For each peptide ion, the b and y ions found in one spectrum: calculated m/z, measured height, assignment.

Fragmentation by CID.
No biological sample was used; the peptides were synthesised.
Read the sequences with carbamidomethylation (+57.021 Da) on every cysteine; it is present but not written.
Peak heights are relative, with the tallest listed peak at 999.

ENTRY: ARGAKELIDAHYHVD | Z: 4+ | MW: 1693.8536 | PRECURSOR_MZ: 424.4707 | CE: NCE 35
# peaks
pic 1025.574 intensité 1 (b10)
pic 969.442 intensité 4 (y8)
pic 954.537 intensité 2 (b9)
pic 856.358 intensité 13 (y7)
pic 839.510 intensité 2 (b8)
pic 741.331 intensité 6 (y6)
pic 734.365 intensité 5 (y13²⁺)
pic 731.881 intensité 34 (b13²⁺)
pic 726.426 intensité 5 (b7)
pic 670.336 intensité 20 (y11²⁺)
pic 670.294 intensité 20 (y5)
pic 663.352 intensité 113 (b12²⁺)
pic 613.342 intensité 20 (b6)
pic 606.288 intensité 59 (y10²⁺)
pic 581.820 intensité 40 (b11²⁺)
pic 541.767 intensité 70 (y9²⁺)
pic 533.235 intensité 119 (y4)
pic 521.279 intensité 133 (b14³⁺)
pic 513.291 intensité 82 (b10²⁺)
pic 489.912 intensité 51 (y13³⁺)
pic 488.257 intensité 529 (b13³⁺)
pic 485.225 intensité 178 (y8²⁺)
pic 484.299 intensité 116 (b5)
pic 477.772 intensité 711 (b9²⁺)
pic 447.226 intensité 17 (y11³⁺)
pic 442.570 intensité 22 (b12³⁺)
pic 428.683 intensité 38 (y7²⁺)
pic 420.259 intensité 3 (b8²⁺)
pic 404.528 intensité 142 (y10³⁺)
pic 388.216 intensité 82 (b11³⁺)
pic 371.169 intensité 999 (y6²⁺)
pic 370.172 intensité 63 (y3)
pic 363.716 intensité 87 (b7²⁺)
pic 361.514 intensité 16 (y9³⁺)
pic 356.204 intensité 155 (b4)
pic 342.529 intensité 25 (b10³⁺)
pic 335.651 intensité 83 (y5²⁺)
pic 323.819 intensité 9 (y8³⁺)
pic 318.850 intensité 11 (b9³⁺)
pic 307.174 intensité 74 (b6²⁺)
pic 286.124 intensité 6 (y7³⁺)
pic 285.167 intensité 22 (b3)
pic 280.508 intensité 51 (b8³⁺)
pic 267.121 intensité 2 (y4²⁺)
pic 247.782 intensité 4 (y6³⁺)
pic 242.813 intensité 101 (b7³⁺)
pic 233.113 intensité 92 (y2)
pic 228.146 intensité 16 (b2)
pic 224.103 intensité 1 (y5³⁺)
pic 205.119 intensité 16 (b6³⁺)
pic 178.606 intensité 3 (b4²⁺)
pic 162.105 intensité 1 (b5³⁺)
pic 143.087 intensité 10 (b3²⁺)
pic 134.045 intensité 72 (y1)
//

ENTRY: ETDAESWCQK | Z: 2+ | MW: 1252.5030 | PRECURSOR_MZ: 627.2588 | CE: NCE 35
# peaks
pic 1124.468 intensité 18 (y9)
pic 1107.405 intensité 40 (b9)
pic 1023.420 intensité 92 (y8)
pic 979.346 intensité 19 (b8)
pic 908.393 intensité 69 (y7)
pic 837.356 intensité 327 (y6)
pic 819.316 intensité 66 (b7)
pic 708.313 intensité 999 (y5)
pic 633.236 intensité 8 (b6)
pic 621.281 intensité 222 (y4)
pic 562.737 intensité 33 (y9²⁺)
pic 546.204 intensité 108 (b5)
pic 512.214 intensité 51 (y8²⁺)
pic 454.700 intensité 29 (y7²⁺)
pic 435.202 intensité 318 (y3)
pic 419.182 intensité 11 (y6²⁺)
pic 417.162 intensité 75 (b4)
pic 346.124 intensité 18 (b3)
pic 275.171 intensité 46 (y2)
pic 231.098 intensité 14 (b2)
//

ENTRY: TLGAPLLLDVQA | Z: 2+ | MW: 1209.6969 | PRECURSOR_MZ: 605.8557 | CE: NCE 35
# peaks
pic 996.572 intensité 77 (y10)
pic 993.598 intensité 323 (b10)
pic 939.551 intensité 94 (y9)
pic 894.529 intensité 69 (b9)
pic 868.514 intensité 125 (y8)
pic 779.503 intensité 999 (b8)
pic 666.419 intensité 418 (b7)
pic 658.377 intensité 124 (y6)
pic 545.293 intensité 543 (y5)
pic 432.209 intensité 508 (y4)
pic 343.198 intensité 274 (b4)
pic 317.182 intensité 54 (y3)
pic 218.114 intensité 207 (y2)
//

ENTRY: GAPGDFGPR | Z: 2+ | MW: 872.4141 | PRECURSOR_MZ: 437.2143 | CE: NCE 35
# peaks
pic 745.363 intensité 34 (y7)
pic 699.310 intensité 1 (b8)
pic 648.310 intensité 9 (y6)
pic 602.257 intensité 3 (b7)
pic 591.289 intensité 3 (y5)
pic 545.235 intensité 8 (b6)
pic 476.262 intensité 11 (y4)
pic 398.167 intensité 7 (b5)
pic 373.185 intensité 999 (y7²⁺)
pic 329.193 intensité 8 (y3)
pic 296.148 intensité 1 (y5²⁺)
pic 283.140 intensité 2 (b4)
pic 272.172 intensité 3 (y2)
pic 226.119 intensité 2 (b3)
pic 175.119 intensité 1 (y1)
pic 129.066 intensité 2 (b2)
//

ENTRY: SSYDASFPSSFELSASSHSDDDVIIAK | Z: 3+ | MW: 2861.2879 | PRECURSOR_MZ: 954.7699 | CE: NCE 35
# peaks
pic 1663.712 intensité 11 (b16)
pic 1358.599 intensité 11 (b26²⁺)
pic 1357.659 intensité 19 (y13)
pic 1344.619 intensité 19 (y25²⁺)
pic 1323.080 intensité 11 (b25²⁺)
pic 1305.527 intensité 12 (b12)
pic 1286.622 intensité 26 (y12)
pic 1266.538 intensité 4 (b24²⁺)
pic 1263.088 intensité 233 (y24²⁺)
pic 1209.996 intensité 7 (b23²⁺)
pic 1170.056 intensité 974 (y22²⁺)
pic 1160.462 intensité 14 (b22²⁺)
pic 1126.540 intensité 999 (y21²⁺)
pic 1112.558 intensité 14 (y10)
pic 1045.435 intensité 18 (b20²⁺)
pic 1004.479 intensité 36 (y19²⁺)
pic 987.921 intensité 6 (b19²⁺)
pic 975.499 intensité 9 (y9)
pic 942.384 intensité 20 (b9)
pic 917.447 intensité 102 (y17²⁺)
pic 888.467 intensité 19 (y8)
pic 855.352 intensité 13 (b8)
pic 779.391 intensité 12 (y15²⁺)
pic 773.440 intensité 19 (y7)
pic 758.299 intensité 177 (b7)
pic 679.333 intensité 11 (y13²⁺)
pic 658.413 intensité 12 (y6)
pic 643.815 intensité 10 (y12²⁺)
pic 611.231 intensité 72 (b6)
pic 600.299 intensité 33 (y11²⁺)
pic 543.386 intensité 11 (y5)
pic 524.199 intensité 65 (b5)
pic 488.253 intensité 21 (y9²⁺)
pic 453.162 intensité 40 (b4)
pic 444.737 intensité 5 (y8²⁺)
pic 444.318 intensité 5 (y4)
pic 387.224 intensité 7 (y7²⁺)
pic 331.234 intensité 11 (y3)
//

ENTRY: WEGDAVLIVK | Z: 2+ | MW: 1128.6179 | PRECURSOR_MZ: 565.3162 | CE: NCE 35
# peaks
pic 983.520 intensité 28 (b9)
pic 943.546 intensité 75 (y9)
pic 884.451 intensité 36 (b8)
pic 814.503 intensité 999 (y8)
pic 771.367 intensité 19 (b7)
pic 757.482 intensité 37 (y7)
pic 658.283 intensité 21 (b6)
pic 642.455 intensité 123 (y6)
pic 571.418 intensité 83 (y5)
pic 559.215 intensité 9 (b5)
pic 488.178 intensité 40 (b4)
pic 472.349 intensité 135 (y4)
pic 472.277 intensité 135 (y9²⁺)
pic 407.755 intensité 1 (y8²⁺)
pic 373.151 intensité 18 (b3)
pic 359.265 intensité 66 (y3)
pic 321.731 intensité 1 (y6²⁺)
pic 316.129 intensité 284 (b2)
pic 286.213 intensité 1 (y5²⁺)
pic 246.181 intensité 75 (y2)
//

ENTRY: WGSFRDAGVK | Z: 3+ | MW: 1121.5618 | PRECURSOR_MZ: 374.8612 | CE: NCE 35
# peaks
pic 879.468 intensité 4 (y8)
pic 877.395 intensité 4 (b8)
pic 792.436 intensité 5 (y7)
pic 634.310 intensité 1 (b5)
pic 489.267 intensité 113 (y5)
pic 488.735 intensité 113 (b9²⁺)
pic 468.749 intensité 999 (y9²⁺)
pic 440.238 intensité 284 (y8²⁺)
pic 410.690 intensité 5 (b7²⁺)
pic 396.722 intensité 81 (y7²⁺)
pic 375.172 intensité 13 (b6²⁺)
pic 374.240 intensité 56 (y4)
pic 331.140 intensité 24 (b3)
pic 317.658 intensité 26 (b5²⁺)
pic 303.203 intensité 21 (y3)
pic 246.181 intensité 19 (y2)
pic 245.137 intensité 14 (y5²⁺)
pic 244.108 intensité 43 (b2)
pic 187.624 intensité 7 (y4²⁺)
pic 152.105 intensité 3 (y3²⁺)
pic 147.113 intensité 66 (y1)
//

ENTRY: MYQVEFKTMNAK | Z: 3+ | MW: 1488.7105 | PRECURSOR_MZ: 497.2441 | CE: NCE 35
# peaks
pic 1067.555 intensité 6 (y9)
pic 1027.492 intensité 1 (b8)
pic 968.487 intensité 7 (y8)
pic 926.444 intensité 2 (b7)
pic 839.444 intensité 7 (y7)
pic 798.349 intensité 13 (b6)
pic 692.376 intensité 62 (y6)
pic 679.842 intensité 999 (y11²⁺)
pic 672.310 intensité 18 (b11²⁺)
pic 651.281 intensité 27 (b5)
pic 636.791 intensité 15 (b10²⁺)
pic 598.311 intensité 453 (y10²⁺)
pic 579.770 intensité 55 (b9²⁺)
pic 564.281 intensité 37 (y5)
pic 534.281 intensité 151 (y9²⁺)
pic 522.238 intensité 7 (b4)
pic 484.747 intensité 35 (y8²⁺)
pic 463.726 intensité 19 (b7²⁺)
pic 463.233 intensité 19 (y4)
pic 423.170 intensité 41 (b3)
pic 420.226 intensité 144 (y7²⁺)
pic 346.692 intensité 11 (y6²⁺)
pic 332.193 intensité 8 (y3)
pic 295.111 intensité 92 (b2)
pic 232.120 intensité 1 (y4²⁺)
pic 218.150 intensité 3 (y2)
pic 166.600 intensité 1 (y3²⁺)
pic 147.113 intensité 4 (y1)
//

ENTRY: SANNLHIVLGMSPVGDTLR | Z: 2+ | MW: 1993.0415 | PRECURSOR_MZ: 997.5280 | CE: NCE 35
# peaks
pic 1721.937 intensité 6 (y16)
pic 1607.894 intensité 162 (y15)
pic 1605.805 intensité 31 (b16)
pic 1494.810 intensité 184 (y14)
pic 1490.778 intensité 32 (b15)
pic 1433.757 intensité 83 (b14)
pic 1357.751 intensité 240 (y13)
pic 1334.688 intensité 33 (b13)
pic 1244.667 intensité 819 (y12)
pic 1237.636 intensité 182 (b12)
pic 1150.604 intensité 266 (b11)
pic 1145.598 intensité 659 (y11)
pic 1032.514 intensité 999 (y10)
pic 1019.563 intensité 164 (b10)
pic 975.493 intensité 385 (y9)
pic 962.542 intensité 679 (b9)
pic 910.472 intensité 53 (b18²⁺)
pic 861.472 intensité 83 (y16²⁺)
pic 849.458 intensité 641 (b8)
pic 844.452 intensité 543 (y8)
pic 804.451 intensité 68 (y15²⁺)
pic 757.420 intensité 513 (y7)
pic 750.389 intensité 753 (b7)
pic 747.909 intensité 52 (y14²⁺)
pic 717.382 intensité 49 (b14²⁺)
pic 667.848 intensité 41 (b13²⁺)
pic 660.367 intensité 69 (y6)
pic 637.305 intensité 465 (b6)
pic 619.322 intensité 146 (b12²⁺)
pic 573.303 intensité 30 (y11²⁺)
pic 561.299 intensité 81 (y5)
pic 516.761 intensité 4 (y10²⁺)
pic 510.285 intensité 7 (b10²⁺)
pic 504.278 intensité 14 (y4)
pic 500.246 intensité 79 (b5)
pic 488.250 intensité 23 (y9²⁺)
pic 389.251 intensité 250 (y3)
pic 387.162 intensité 28 (b4)
pic 288.203 intensité 14 (y2)
//

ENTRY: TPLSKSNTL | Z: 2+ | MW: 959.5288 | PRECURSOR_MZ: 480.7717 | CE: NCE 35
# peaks
pic 859.488 intensité 30 (y8)
pic 829.441 intensité 75 (b8)
pic 762.436 intensité 479 (y7)
pic 728.394 intensité 52 (b7)
pic 649.352 intensité 454 (y6)
pic 614.351 intensité 22 (b6)
pic 562.320 intensité 120 (y5)
pic 527.319 intensité 32 (b5)
pic 434.225 intensité 13 (y4)
pic 430.248 intensité 999 (y8²⁺)
pic 415.224 intensité 88 (b8²⁺)
pic 399.224 intensité 65 (b4)
pic 381.721 intensité 140 (y7²⁺)
pic 364.701 intensité 20 (b7²⁺)
pic 347.193 intensité 8 (y3)
pic 312.192 intensité 193 (b3)
pic 307.679 intensité 7 (b6²⁺)
pic 264.163 intensité 2 (b5²⁺)
pic 233.150 intensité 40 (y2)
pic 199.108 intensité 155 (b2)
//

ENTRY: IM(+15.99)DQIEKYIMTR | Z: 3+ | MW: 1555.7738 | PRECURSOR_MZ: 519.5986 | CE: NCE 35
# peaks
pic 1150.581 intensité 12 (b9)
pic 1053.576 intensité 2 (y8)
pic 1037.497 intensité 69 (b8)
pic 940.492 intensité 10 (y7)
pic 874.434 intensité 59 (b7)
pic 811.449 intensité 60 (y6)
pic 746.339 intensité 91 (b6)
pic 722.352 intensité 999 (y11²⁺)
pic 691.838 intensité 12 (b11²⁺)
pic 683.354 intensité 169 (y5)
pic 648.834 intensité 633 (y10²⁺)
pic 641.315 intensité 81 (b10²⁺)
pic 617.296 intensité 67 (b5)
pic 591.321 intensité 143 (y9²⁺)
pic 527.292 intensité 55 (y8²⁺)
pic 519.252 intensité 3 (b8²⁺)
pic 504.212 intensité 155 (b4)
pic 470.750 intensité 57 (y7²⁺)
pic 437.721 intensité 43 (b7²⁺)
pic 407.207 intensité 419 (y3)
pic 406.228 intensité 155 (y6²⁺)
pic 376.154 intensité 64 (b3)
pic 342.181 intensité 36 (y5²⁺)
pic 276.167 intensité 96 (y2)
pic 261.127 intensité 87 (b2)
pic 204.107 intensité 7 (y3²⁺)
pic 175.119 intensité 26 (y1)
//